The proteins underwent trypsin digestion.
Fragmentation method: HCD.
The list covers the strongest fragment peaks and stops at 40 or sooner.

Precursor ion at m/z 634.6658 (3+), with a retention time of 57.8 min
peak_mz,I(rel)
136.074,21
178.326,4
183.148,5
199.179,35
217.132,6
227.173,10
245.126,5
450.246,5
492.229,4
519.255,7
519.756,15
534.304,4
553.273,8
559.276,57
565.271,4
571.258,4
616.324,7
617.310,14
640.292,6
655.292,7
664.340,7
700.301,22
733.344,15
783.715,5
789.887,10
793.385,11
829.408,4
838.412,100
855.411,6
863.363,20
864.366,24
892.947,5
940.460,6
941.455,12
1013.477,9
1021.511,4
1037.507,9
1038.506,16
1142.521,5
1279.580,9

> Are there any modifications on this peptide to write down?
No, none to report.

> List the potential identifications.
LIPLSVHESASLYSEEK
Reliability: confident, 99%
Runners-up: none in contention

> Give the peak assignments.
136.074  Imm-Y
199.179  a2
227.173  b2
492.229  y4
534.304  int PLSVH
559.276  y15^3+
640.292  y11^2+
655.292  y5
733.344  y13^2+
789.887  y14^2+
829.408  y15-H2O^2+
838.412  y15^2+
855.411  y7
1013.477  y9
1142.521  y10
1279.580  y11
Probably mixed in: RQNGDEYPFEVDQFR, charge 3, m/z 633.96; its peaks: y3 450.246, y4 565.271, b5 571.258, y5 664.340, b6 700.301, y6 793.385, b7 863.363, y8 1037.507